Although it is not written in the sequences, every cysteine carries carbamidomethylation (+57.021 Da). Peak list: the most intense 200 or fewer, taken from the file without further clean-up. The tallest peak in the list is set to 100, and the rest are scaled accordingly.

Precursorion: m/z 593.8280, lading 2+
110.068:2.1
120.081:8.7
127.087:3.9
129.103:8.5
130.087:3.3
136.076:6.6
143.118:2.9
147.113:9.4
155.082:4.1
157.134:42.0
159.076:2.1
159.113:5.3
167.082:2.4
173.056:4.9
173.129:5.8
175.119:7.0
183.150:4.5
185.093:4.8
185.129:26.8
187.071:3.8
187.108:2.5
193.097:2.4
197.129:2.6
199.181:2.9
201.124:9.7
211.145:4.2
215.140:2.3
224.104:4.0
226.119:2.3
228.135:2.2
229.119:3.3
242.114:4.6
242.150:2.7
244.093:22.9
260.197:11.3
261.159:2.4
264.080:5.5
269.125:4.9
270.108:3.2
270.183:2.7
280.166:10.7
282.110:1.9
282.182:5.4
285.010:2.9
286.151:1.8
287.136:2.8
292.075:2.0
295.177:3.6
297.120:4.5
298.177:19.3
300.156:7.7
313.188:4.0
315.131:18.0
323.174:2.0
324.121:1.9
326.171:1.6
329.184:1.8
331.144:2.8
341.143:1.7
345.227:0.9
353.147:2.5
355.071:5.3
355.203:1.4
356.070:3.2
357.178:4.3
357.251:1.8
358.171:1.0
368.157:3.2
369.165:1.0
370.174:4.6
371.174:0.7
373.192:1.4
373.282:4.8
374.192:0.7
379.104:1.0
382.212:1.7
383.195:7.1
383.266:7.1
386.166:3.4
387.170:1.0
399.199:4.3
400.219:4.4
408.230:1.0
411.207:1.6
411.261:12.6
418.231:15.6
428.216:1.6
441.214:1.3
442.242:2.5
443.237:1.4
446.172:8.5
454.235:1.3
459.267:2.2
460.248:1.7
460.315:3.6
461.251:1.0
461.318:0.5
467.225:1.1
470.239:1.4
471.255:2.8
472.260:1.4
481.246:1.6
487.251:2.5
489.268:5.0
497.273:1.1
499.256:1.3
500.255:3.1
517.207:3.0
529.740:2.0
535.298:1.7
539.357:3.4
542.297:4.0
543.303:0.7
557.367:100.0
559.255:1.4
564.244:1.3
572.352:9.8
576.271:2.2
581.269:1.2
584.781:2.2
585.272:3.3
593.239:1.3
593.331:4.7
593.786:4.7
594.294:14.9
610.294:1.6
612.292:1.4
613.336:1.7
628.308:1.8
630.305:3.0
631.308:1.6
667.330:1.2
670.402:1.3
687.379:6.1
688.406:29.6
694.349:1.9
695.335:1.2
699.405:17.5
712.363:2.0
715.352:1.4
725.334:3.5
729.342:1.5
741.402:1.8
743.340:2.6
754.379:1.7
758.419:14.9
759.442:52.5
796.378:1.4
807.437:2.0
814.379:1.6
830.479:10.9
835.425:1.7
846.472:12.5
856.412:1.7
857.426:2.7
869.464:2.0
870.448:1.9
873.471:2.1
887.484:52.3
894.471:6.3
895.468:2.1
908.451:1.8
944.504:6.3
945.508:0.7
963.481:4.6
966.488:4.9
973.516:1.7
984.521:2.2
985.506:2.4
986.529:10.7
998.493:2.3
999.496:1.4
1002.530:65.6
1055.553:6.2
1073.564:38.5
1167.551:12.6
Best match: LADGAAMPSIIK (very high)
Chemical formula: C52H91N13O16S; Calculated mass: 1185.6427 Da; Precursor mass error: -1.1 ppm; Share of listed intensity explained: 53%; Bond coverage: 11 of 11; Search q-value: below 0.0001; Order not fixed by the main ion series: none
Fragment matches: 557.37 is y5; 1002.53 is y10; 759.44 is y7; 157.13 is a2; 1073.56 is y11; 688.41 is y6; 185.13 is b2; 244.09 is internal ADG; 298.18 is internal PSI; 315.13 is internal ADGA; 411.26 is internal PSII; 260.20 is y2; 830.48 is y8; 280.17 is internal PSI-18; 201.12 is internal SI; 147.11 is y1; 129.10 is y1-18; 300.16 is b3; 1055.55 is y11-18; 173.13 is internal SI-28; 173.06 is internal DG; 185.09 is internal PS; 373.28 is y3; 400.22 is a5; 357.18 is b4; 187.07 is internal AD; 460.32 is y4; 539.36 is y5-18; 130.09 is y1-17; 471.26 is a6; 331.14 is internal GAAM; 985.51 is y10-17; 167.08 is internal PS-18; 984.52 is y10-18; 159.08 is internal AD-28; 329.18 is a4; 481.25 is b6-18; 814.38 is b9; 428.22 is b5; 472.26 is a6 iso1; 499.26 is b6; 670.40 is y6-18; 387.17 is internal AMPS; 371.17 is internal AAMP; 461.32 is y4 iso1

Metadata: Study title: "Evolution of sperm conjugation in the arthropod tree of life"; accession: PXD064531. Recorded for this sample: organism: Cuerna striata; material: spermatostyles (pooled from several males); extract: SDS-PAGE gel slice, in-gel tryptic digest; fraction: gel slice 2. For digestion, trypsin was used. The mass spectrometer used for acquisition was Orbitrap Fusion Lumos.